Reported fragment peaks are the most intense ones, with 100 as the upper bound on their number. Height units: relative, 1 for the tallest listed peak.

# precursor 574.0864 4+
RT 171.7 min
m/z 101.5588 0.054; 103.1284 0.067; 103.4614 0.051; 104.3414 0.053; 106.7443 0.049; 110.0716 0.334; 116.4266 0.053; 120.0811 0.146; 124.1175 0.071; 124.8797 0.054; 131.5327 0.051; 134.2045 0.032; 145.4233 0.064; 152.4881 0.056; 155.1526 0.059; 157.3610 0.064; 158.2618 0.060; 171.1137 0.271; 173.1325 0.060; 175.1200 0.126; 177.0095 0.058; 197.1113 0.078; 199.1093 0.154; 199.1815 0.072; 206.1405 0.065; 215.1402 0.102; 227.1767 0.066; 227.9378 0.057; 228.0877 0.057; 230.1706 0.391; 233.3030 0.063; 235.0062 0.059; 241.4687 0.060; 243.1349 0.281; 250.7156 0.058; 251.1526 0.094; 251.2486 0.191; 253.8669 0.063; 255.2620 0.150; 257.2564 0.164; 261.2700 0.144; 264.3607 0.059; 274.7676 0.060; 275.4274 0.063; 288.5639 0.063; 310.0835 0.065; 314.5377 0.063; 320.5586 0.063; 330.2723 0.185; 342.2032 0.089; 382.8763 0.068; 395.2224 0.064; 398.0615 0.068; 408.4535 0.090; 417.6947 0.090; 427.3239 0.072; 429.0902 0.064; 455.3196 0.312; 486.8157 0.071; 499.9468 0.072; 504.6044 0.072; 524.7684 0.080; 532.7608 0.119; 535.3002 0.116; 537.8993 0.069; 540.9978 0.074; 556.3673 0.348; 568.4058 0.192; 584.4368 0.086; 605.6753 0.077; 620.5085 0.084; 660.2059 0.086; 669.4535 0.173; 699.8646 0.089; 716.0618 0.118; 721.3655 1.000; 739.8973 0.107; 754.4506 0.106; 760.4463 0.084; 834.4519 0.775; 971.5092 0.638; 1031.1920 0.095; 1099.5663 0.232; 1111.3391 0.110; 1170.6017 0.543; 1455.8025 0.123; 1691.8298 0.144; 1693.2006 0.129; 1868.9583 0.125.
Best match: TPK(tmt)LILEVAQHLGENFVR
Assignment confidence: 99%
Chemical formula: C102[13C]4H174N27[15N]O28
Theoretical neutral mass: 2292.3157 Da
Precursor error: +0.3 ppm
Backbone bonds with an ion: 12 of 17
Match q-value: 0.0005
Assigned peaks: 175.1200 -> y1, 535.3002 -> y4, 721.3655 -> y6, 834.4519 -> y7, 971.5092 -> y8, 1099.5663 -> y9, 1170.6017 -> y10, 699.8646 -> y12^2, 504.6044 -> y13^3, 199.1093 -> b2, 556.3673 -> b3, 669.4535 -> b4, 171.1137 -> a2, 199.1815 -> internal LI-CO, 215.1402 -> internal LE-CO, 227.1767 -> internal LI, 243.1349 -> internal LE, 251.1526 -> internal HL, 342.2032 -> internal LEV, 427.3239 -> internal PK(tmt)-CO, 455.3196 -> internal PK(tmt), 568.4058 -> internal PK(tmt)L, 584.4368 -> internal K(tmt)LI, 110.0716 -> imm. H, 120.0811 -> imm. F, 230.1706 -> whole tag

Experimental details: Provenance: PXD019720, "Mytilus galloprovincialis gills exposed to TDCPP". The sample analysed here came from Mytilus galloprovincialis. Sample conditions: run type: fraction series; material: gills; mixed conditions: control, solvent control (acetone) and TDCPP 10 µg/L at 7 and 28 days; extract: high pH reversed-phase peptide fraction; fraction: fraction 8. The proteins were cleaved with trypsin. Run on LTQ Orbitrap Elite.